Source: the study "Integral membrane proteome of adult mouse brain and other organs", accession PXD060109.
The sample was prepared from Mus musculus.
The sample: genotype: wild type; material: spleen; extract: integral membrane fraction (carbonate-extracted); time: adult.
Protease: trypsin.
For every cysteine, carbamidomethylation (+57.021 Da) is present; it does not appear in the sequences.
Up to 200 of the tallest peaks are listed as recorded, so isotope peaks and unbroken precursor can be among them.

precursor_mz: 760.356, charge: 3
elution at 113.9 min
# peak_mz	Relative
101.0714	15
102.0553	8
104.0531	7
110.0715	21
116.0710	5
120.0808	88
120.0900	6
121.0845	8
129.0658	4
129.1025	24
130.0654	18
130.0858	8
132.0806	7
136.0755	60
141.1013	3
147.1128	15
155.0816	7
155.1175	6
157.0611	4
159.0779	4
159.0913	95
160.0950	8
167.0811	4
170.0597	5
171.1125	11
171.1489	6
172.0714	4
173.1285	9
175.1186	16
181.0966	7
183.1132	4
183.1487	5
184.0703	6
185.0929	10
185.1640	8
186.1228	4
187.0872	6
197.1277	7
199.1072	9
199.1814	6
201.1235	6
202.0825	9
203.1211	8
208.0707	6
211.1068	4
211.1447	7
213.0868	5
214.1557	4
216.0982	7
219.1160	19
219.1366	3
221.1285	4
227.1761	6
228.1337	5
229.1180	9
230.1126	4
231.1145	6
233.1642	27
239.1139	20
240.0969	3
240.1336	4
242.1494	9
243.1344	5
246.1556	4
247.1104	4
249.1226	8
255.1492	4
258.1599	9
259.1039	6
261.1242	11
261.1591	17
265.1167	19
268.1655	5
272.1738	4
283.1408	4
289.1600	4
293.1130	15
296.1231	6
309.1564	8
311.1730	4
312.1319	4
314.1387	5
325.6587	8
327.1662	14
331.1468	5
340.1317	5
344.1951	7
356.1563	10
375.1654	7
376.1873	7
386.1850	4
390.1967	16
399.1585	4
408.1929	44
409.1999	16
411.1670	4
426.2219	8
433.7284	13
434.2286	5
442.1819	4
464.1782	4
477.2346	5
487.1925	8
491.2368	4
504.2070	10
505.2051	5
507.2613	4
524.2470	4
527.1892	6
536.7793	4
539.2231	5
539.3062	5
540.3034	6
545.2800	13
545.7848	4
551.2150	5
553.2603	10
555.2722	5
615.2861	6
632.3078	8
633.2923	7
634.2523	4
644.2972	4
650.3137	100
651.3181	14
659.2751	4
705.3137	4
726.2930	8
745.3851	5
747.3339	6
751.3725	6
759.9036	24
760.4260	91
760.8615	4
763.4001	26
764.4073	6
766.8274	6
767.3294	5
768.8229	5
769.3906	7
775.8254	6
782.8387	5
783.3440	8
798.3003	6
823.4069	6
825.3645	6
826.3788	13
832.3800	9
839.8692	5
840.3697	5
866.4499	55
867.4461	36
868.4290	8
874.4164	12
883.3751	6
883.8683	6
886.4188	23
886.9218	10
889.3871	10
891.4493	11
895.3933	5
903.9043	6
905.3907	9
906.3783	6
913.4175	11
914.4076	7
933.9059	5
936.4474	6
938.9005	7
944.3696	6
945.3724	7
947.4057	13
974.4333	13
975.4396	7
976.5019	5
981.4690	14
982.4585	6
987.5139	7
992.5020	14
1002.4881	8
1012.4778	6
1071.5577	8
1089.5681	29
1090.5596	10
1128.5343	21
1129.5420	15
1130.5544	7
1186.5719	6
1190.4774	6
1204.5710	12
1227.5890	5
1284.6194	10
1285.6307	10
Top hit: YEGNSYTFIDPTQLPYNEK
Certainty: almost certain, 99%
Modifications: none | Monoisotopic mass: 2278.0430 Da | Protein: Macrophage colony-stimulating factor 1 receptor (Csf1r, P09581) | Position in protein: 554-572 | Species: Mus musculus | Measured neutral mass: 2278.046 Da | Order not fixed by the main ion series: Y1-E2, G3-N4, Y6-I9, N17-E18
Ions assigned:
y1 +K	147.1128
y3 +NE	390.1967
y4 +Y	553.2603
y5 +P	650.3137
y5++	325.6587
y6 +L	763.4001
y7 +Q	891.4493
y8 +T	992.5020
y9 +P	1089.5681
y9++	545.2800
y10 +D	1204.5710
b2 +YE	293.1130
b4 +GN	464.1782
b5 +S	551.2150
y1-H2O	129.1025
y1-NH3	130.0858
y2-NH3++	130.0654
y3-NH3++	187.0872
y5-H2O	632.3078
y5-NH3	633.2923
y6-H2O	745.3851
y7-NH3	874.4164
y9-H2O	1071.5577
y10-H2O	1186.5719
b7-NH3	798.3003
b8-H2O	944.3696
b8-NH3	945.3724
a2	265.1167
internal GNS	259.1039
internal PTQ-H2O	309.1564
internal PTQ	327.1662
internal PYN	375.1654
internal FID	376.1873
internal TFID	477.2346
internal PYNE	504.2070
Imm-Q	101.0714
Imm-E	102.0553
Imm-F	120.0808
Imm-Y	136.0755
Imm-F 13C	121.0845
y9++ 13C	545.7848
y5 13C	651.3181
y6 13C	764.4073